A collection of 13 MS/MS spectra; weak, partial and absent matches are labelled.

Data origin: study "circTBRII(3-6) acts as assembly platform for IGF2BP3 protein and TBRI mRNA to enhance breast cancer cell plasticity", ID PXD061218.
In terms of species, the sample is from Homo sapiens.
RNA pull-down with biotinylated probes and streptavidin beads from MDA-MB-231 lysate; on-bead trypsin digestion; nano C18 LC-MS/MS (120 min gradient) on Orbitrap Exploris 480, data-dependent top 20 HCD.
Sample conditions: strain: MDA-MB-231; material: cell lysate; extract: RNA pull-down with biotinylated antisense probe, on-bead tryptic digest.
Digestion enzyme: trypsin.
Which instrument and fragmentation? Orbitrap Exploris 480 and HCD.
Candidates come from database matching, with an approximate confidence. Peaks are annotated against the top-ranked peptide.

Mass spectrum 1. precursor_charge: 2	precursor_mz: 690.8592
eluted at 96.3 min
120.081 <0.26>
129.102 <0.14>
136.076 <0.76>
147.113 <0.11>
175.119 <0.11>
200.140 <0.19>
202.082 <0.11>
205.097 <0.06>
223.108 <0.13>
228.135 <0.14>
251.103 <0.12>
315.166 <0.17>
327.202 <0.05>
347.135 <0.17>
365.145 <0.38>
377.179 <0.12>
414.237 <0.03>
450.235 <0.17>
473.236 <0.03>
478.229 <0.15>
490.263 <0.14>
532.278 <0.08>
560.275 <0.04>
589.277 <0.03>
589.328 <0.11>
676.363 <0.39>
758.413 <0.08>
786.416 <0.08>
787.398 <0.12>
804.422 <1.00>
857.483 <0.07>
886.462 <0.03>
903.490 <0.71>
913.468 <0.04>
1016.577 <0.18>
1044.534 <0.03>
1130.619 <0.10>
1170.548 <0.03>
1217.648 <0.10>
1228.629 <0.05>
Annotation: 175.119 = y1 | 377.179 = y3 | 490.263 = y4 | 589.328 = y5 | 676.363 = y6 | 804.422 = y7 | 903.490 = y8 | 1016.577 = y9 | 1130.619 = y10 | 1217.648 = y11 | 251.103 = b2 | 365.145 = b3 | 478.229 = b4 | 473.236 = y4-NH3 | 786.416 = y7-H2O | 787.398 = y7-NH3 | 886.462 = y8-NH3 | 347.135 = b3-H2O | 560.275 = b5-NH3 | 223.108 = a2 | 450.235 = a4 | 200.140 = int. NL-CO | 202.082 = int. SN | 228.135 = int. NL | 315.166 = int. SNL | 327.202 = int. NLV | 414.237 = int. SNLV | 136.076 = imm Y
Candidates:
1) YSNLVQSVLS(fo)SR (possible)
2) YSNLVQSVLSS(fo)R (possible)
The peaks do not settle the modification site.

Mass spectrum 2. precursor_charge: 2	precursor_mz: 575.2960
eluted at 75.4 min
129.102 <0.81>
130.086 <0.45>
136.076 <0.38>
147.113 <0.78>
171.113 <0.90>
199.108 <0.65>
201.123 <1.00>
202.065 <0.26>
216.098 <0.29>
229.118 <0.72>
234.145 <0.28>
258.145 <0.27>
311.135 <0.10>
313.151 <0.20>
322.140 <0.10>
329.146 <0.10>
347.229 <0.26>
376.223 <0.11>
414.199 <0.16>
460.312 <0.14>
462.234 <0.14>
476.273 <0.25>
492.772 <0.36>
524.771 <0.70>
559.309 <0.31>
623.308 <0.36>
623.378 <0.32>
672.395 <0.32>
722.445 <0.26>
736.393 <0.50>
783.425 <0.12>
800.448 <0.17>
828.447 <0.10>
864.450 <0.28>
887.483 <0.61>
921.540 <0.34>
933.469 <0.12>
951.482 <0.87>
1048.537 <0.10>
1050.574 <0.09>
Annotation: 147.113 = y1 | 476.273 = y4 | 623.308 = y5 | 736.393 = y6 | 864.450 = y7 | 951.482 = y8 | 1048.537 = y9 | 524.771 = y9 2+ | 199.108 = b2 | 414.199 = b4 | 129.102 = y1-H2O | 130.086 = y1-NH3 | 559.309 = y5-CH4SO | 672.395 = y6-CH4SO | 800.448 = y7-CH4SO | 887.483 = y8-CH4SO | 933.469 = y8-H2O | 492.772 = y9-CH4SO 2+ | 171.113 = a2 | 258.145 = a3 | 201.123 = int. SL | 216.098 = int. SQ | 313.151 = int. PSQ
Candidates:
1) TPSQIM(ox)SLEK (confident)

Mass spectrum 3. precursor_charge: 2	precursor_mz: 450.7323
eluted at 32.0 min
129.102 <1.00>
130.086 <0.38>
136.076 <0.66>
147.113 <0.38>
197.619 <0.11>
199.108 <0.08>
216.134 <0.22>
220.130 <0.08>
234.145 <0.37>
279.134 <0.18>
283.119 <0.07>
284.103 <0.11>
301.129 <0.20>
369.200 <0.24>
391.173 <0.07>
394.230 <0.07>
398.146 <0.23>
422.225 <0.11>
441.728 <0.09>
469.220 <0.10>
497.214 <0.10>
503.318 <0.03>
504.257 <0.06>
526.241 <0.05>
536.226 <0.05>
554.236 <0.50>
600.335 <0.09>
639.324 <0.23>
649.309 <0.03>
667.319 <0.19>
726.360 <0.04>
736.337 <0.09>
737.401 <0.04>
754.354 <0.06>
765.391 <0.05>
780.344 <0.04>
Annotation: 147.113 = y1 | 234.145 = y2 | 503.318 = y5 | 600.335 = y6 | 369.200 = y7 2+ | 301.129 = b2 | 398.146 = b3 | 497.214 = b4 | 554.236 = b5 | 667.319 = b6 | 754.354 = b7 | 129.102 = y1-H2O | 130.086 = y1-NH3 | 216.134 = y2-H2O | 283.119 = b2-H2O | 536.226 = b5-H2O | 649.309 = b6-H2O | 736.337 = b7-H2O | 469.220 = a4 | 526.241 = a5 | 639.324 = a6 | 726.360 = a7 | 441.728 = prec-H2O 2+ | 391.173 = int. HN(-nh3)VG | 136.076 = imm Y
Candidates:
1) YHN(-nh3)VGLSK (likely)

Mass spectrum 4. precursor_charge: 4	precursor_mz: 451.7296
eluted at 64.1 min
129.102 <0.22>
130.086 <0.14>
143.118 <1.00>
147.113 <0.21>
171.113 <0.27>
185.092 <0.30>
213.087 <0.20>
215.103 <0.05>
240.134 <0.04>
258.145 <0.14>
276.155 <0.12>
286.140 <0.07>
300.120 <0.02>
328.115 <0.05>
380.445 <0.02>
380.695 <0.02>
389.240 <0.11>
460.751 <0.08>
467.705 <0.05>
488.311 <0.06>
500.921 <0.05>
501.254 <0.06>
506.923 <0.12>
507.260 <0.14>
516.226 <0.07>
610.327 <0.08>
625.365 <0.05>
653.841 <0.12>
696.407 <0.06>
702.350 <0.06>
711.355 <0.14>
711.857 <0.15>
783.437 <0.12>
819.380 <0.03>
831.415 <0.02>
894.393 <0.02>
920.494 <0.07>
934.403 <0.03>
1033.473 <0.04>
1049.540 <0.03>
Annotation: 147.113 = y1 | 276.155 = y2 | 389.240 = y3 | 488.311 = y4 | 625.365 = y5 | 696.407 = y6 | 783.437 = y7 | 920.494 = y8 | 460.751 = y8 2+ | 1049.540 = y9 | 610.327 = y11 2+ | 653.841 = y12 2+ | 711.355 = y13 2+ | 506.923 = y14 3+ | 380.445 = y14 4+ | 171.113 = b2 | 286.140 = b3 | 129.102 = y1-H2O | 130.086 = y1-NH3 | 702.350 = y13-H2O 2+ | 143.118 = a2 | 258.145 = a3 | 185.092 = int. DP-CO | 213.087 = int. DP | 215.103 = int. VD | 300.120 = int. PDS | 328.115 = int. DPD | 380.695 = y14 4+ M+1 | 507.260 = y14 3+ M+1 | 711.857 = y13 2+ M+1
Candidates:
1) AVDPDSGLEHSAHVLEK (probable)

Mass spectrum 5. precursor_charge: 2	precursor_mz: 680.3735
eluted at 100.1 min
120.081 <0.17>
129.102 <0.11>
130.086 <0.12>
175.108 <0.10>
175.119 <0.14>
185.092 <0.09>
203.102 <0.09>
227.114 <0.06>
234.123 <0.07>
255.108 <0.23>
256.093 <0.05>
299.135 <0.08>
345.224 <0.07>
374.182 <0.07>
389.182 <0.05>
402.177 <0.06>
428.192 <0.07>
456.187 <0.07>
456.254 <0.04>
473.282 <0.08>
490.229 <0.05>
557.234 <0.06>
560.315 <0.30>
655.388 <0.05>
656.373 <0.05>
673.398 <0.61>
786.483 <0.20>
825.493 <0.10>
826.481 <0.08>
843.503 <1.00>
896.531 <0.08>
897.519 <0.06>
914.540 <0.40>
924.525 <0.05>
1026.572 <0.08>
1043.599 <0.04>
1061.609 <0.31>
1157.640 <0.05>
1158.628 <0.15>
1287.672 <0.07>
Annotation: 175.119 = y1 | 345.224 = y3 | 473.282 = y4 | 560.315 = y5 | 673.398 = y6 | 786.483 = y7 | 843.503 = y8 | 914.540 = y9 | 1061.609 = y10 | 185.092 = b2 | 299.135 = b3 | 456.254 = y4-NH3 | 655.388 = y6-H2O | 656.373 = y6-NH3 | 825.493 = y8-H2O | 826.481 = y8-NH3 | 896.531 = y9-H2O | 897.519 = y9-NH3 | 1043.599 = y10-H2O | 1157.640 = y11-H2O | 1158.628 = y11-NH3 | 428.192 = b4-H2O | 557.234 = b6-NH3 | 120.081 = imm F
Candidates:
1) TT(-h2o)NFAGILSQGLR (unlikely)
2) T(-h2o)TNFAGILSQGLR (unlikely)
The peaks do not settle the modification site.

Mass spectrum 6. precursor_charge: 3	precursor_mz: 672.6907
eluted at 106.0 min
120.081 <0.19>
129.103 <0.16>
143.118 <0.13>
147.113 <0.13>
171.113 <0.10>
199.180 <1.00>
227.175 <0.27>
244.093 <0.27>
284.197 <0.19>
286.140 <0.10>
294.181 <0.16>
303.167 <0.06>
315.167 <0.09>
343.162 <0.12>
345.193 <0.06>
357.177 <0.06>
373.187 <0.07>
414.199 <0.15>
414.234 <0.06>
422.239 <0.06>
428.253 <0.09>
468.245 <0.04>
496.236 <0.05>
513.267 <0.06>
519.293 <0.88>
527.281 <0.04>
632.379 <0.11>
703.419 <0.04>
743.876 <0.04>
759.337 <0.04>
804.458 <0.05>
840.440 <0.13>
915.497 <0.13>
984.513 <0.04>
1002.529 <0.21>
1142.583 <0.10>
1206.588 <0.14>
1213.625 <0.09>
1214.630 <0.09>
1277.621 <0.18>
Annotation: 147.113 = y1 | 294.181 = y2 | 422.239 = y4 | 519.293 = y5 | 632.379 = y6 | 703.419 = y7 | 804.458 = y8 | 915.497 = y9 | 1002.529 = y10 | 1206.588 = y12 | 1277.621 = y13 | 227.175 = b2 | 284.197 = b3 | 129.103 = y1-H2O | 984.513 = y10-H2O | 1142.583 = y12-CH4SO | 1213.625 = y13-CH4SO | 743.876 = y15-H2O 2+ | 199.180 = a2 | 143.118 = int. IG-CO | 171.113 = int. IG | 244.093 = int. DQ | 286.140 = int. GLD | 343.162 = int. DQV | 357.177 = int. LDQ | 373.187 = int. PGAF | 414.199 = int. GLDQ | 120.081 = imm F | 1214.630 = y13-CH4SO M+1
Candidates:
1) IIGLDQVAGM(ox)SE(-h2o)TALPGAFK (possible)
2) IIGLDQVAGM(ox)S(-h2o)ETALPGAFK (unlikely)
3) IIGLDQVAGM(ox)SET(-h2o)ALPGAFK (unlikely)
The peaks do not settle the modification site.

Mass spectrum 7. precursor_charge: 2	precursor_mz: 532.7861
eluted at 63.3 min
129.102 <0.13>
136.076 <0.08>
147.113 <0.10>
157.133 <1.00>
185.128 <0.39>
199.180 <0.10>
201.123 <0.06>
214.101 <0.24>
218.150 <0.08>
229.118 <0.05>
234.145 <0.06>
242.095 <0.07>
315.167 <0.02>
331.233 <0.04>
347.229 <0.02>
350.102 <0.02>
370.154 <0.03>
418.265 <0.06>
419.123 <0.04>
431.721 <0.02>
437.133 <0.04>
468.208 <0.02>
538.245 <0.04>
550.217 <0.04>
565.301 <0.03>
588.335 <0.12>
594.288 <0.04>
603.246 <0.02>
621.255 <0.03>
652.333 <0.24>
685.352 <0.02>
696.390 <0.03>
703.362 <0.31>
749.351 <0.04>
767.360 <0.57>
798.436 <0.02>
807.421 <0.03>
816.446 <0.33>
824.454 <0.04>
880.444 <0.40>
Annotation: 147.113 = y1 | 218.150 = y2 | 331.233 = y3 | 418.265 = y4 | 565.301 = y5 | 652.333 = y6 | 767.360 = y7 | 880.444 = y8 | 185.128 = b2 | 129.102 = y1-H2O | 201.123 = y2-NH3 | 588.335 = y6-CH4SO | 703.362 = y7-CH4SO | 749.351 = y7-H2O | 816.446 = y8-CH4SO | 431.721 = y8-H2O 2+ | 157.133 = a2 | 229.118 = int. ID | 350.102 = int. DSM(ox) | 437.133 = int. DSM(ox)S
Candidates:
1) ALIDSM(ox)SLAK (confident)

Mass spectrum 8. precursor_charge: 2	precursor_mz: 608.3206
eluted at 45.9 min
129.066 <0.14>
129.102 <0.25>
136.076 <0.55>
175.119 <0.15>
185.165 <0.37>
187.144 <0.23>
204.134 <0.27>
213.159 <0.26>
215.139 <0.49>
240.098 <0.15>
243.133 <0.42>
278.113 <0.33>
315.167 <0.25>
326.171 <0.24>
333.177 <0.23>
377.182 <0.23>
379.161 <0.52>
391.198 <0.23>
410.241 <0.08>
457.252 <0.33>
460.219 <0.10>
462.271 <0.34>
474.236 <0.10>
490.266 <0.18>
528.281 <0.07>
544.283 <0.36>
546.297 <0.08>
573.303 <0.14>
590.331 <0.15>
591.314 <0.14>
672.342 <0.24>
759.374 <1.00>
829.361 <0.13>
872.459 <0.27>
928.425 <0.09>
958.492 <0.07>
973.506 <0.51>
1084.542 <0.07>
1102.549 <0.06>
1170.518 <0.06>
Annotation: 175.119 = y1 | 457.252 = y4 | 544.283 = y5 | 672.342 = y6 | 872.459 = y8 | 973.506 = y9 | 1102.549 = y10 | 243.133 = b2 | 1084.542 = y10-H2O | 326.171 = b3-H2O | 215.139 = a2
Candidates:
1) LETLSQSPQGR (confident)

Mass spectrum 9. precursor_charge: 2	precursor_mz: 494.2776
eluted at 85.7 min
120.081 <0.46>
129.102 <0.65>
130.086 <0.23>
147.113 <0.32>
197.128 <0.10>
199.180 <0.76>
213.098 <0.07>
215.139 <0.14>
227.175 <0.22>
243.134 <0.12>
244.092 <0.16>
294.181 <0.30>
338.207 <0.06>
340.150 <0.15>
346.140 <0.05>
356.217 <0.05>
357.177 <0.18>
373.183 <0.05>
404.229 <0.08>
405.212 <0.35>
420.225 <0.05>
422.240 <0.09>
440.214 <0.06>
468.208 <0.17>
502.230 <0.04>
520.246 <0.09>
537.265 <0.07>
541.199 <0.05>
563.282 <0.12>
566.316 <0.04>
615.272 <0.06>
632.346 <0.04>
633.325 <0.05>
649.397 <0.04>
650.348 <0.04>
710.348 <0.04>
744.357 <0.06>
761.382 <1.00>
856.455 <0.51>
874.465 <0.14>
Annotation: 147.113 = y1 | 294.181 = y2 | 422.240 = y3 | 537.265 = y4 | 650.348 = y5 | 761.382 = y6 | 874.465 = y7 | 227.175 = b2 | 338.207 = b3 | 566.316 = b5 | 129.102 = y1-H2O | 130.086 = y1-NH3 | 404.229 = y3-H2O | 405.212 = y3-NH3 | 633.325 = y5-NH3 | 744.357 = y6-NH3 | 856.455 = y7-H2O | 199.180 = a2 | 244.092 = int. DQ | 340.150 = int. E(-h2o)LD | 357.177 = int. LDQ | 468.208 = int. E(-h2o)LDQ | 120.081 = imm F
Candidates:
1) ILE(-h2o)LDQFK (probable)

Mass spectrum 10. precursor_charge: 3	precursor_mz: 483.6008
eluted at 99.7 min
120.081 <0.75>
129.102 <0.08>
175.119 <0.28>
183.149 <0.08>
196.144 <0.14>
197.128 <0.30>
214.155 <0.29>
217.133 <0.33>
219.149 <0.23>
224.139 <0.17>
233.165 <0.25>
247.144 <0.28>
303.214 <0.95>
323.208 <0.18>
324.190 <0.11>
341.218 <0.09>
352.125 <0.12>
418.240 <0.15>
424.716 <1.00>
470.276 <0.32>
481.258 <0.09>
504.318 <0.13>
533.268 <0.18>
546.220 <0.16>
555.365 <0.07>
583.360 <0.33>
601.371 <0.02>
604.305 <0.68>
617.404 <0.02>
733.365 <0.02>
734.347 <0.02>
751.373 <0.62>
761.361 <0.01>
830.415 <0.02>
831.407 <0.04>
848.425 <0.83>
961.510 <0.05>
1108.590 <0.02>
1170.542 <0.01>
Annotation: 175.119 = y1 | 303.214 = y2 | 418.240 = y3 | 533.268 = y4 | 604.305 = y5 | 751.373 = y6 | 848.425 = y7 | 424.716 = y7 2+ | 961.510 = y8 | 481.258 = y8 2+ | 341.218 = b3 | 601.371 = b5 | 733.365 = y6-H2O | 734.347 = y6-NH3 | 830.415 = y7-H2O | 224.139 = b2-H2O | 323.208 = b3-H2O | 324.190 = b3-NH3 | 470.276 = b4-H2O | 583.360 = b5-H2O | 214.155 = a2 | 219.149 = int. VF-CO | 247.144 = int. VF | 546.220 = int. PFADD | 120.081 = imm F
Candidates:
1) QLVFLPFADDKR (confident)

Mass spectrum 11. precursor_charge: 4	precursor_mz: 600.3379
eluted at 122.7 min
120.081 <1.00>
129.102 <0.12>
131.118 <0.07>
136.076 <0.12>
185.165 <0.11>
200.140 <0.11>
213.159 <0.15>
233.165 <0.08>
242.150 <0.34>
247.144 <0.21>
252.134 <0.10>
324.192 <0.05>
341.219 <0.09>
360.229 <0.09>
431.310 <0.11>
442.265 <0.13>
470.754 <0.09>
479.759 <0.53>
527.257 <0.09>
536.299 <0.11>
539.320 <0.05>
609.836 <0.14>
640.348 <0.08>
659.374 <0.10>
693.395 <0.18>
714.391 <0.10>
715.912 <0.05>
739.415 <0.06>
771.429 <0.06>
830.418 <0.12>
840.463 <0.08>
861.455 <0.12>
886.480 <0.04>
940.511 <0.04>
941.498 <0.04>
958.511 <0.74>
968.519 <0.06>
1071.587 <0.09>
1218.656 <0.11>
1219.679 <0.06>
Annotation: 431.310 = y3 | 714.391 = y6 | 861.455 = y7 | 958.511 = y8 | 479.759 = y8 2+ | 1071.587 = y9 | 536.299 = y9 2+ | 1218.656 = y10 | 609.836 = y10 2+ | 659.374 = y11 2+ | 715.912 = y12 2+ | 242.150 = b2 | 341.219 = b3 | 442.265 = b4 | 539.320 = b5 | 693.395 = b7 | 840.463 = b8 | 968.519 = b9 | 129.102 = y1-H2O | 940.511 = y8-H2O | 470.754 = y8-H2O 2+ | 771.429 = y13-NH3 2+ | 324.192 = b3-NH3 | 185.165 = int. LV-CO | 213.159 = int. LV | 247.144 = int. VF | 252.134 = int. PPG | 360.229 = int. LVF | 640.348 = int. PPGFQL | 120.081 = imm F
Candidates:
1) IQVTPPGFQLVFLPFAD(-h2o)DKRK (possible)
2) IQVTPPGFQLVFLPFADD(-h2o)KRK (possible)
The peaks do not settle the modification site.

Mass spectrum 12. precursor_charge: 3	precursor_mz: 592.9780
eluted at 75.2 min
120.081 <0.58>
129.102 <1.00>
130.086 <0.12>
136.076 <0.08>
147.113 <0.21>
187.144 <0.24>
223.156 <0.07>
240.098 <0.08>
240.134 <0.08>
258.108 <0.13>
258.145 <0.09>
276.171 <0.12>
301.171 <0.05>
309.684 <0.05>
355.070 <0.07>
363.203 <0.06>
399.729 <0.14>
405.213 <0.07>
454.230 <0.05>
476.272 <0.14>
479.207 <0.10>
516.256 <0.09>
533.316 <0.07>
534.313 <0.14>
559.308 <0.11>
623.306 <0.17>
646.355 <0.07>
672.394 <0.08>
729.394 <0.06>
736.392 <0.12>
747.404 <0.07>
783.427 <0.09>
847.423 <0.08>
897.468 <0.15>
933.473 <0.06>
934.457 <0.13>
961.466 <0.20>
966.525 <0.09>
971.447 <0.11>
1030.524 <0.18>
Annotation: 147.113 = y1 | 476.272 = y4 | 623.306 = y5 | 736.392 = y6 | 933.473 = y8 | 1030.524 = y9 | 276.171 = b2 | 405.213 = b3 | 646.355 = b5 | 747.404 = b6 | 129.102 = y1-H2O | 130.086 = y1-NH3 | 258.145 = y2-H2O | 559.308 = y5-CH4SO | 672.394 = y6-CH4SO | 847.423 = y7-NH3 | 966.525 = y9-CH4SO | 729.394 = b6-H2O | 120.081 = imm F
Candidates:
1) FKEQLTPS(-h2o)QIM(ox)SLEK (probable)

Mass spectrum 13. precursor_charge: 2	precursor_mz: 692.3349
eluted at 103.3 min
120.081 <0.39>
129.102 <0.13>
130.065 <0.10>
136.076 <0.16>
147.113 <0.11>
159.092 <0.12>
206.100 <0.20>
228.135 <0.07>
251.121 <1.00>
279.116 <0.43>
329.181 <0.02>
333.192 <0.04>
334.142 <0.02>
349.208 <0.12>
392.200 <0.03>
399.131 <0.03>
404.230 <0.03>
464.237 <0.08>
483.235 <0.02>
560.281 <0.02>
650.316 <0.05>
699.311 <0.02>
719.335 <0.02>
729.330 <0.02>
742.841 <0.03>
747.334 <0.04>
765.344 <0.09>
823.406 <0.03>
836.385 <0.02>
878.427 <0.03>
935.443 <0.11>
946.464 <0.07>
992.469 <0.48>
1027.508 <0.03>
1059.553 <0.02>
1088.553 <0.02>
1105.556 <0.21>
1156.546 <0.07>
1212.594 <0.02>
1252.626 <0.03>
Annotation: 147.113 = y1 | 349.208 = y3 | 464.237 = y4 | 650.316 = y5 | 765.344 = y6 | 878.427 = y7 | 935.443 = y8 | 992.469 = y9 | 1105.556 = y10 | 1252.626 = y11 | 279.116 = b2 | 392.200 = b3 | 129.102 = y1-H2O | 747.334 = y6-H2O | 251.121 = a2 | 228.135 = int. IGG | 120.081 = imm F | 159.092 = imm W
Candidates:
1) MFIGGLS(fo)WDTTK (probable)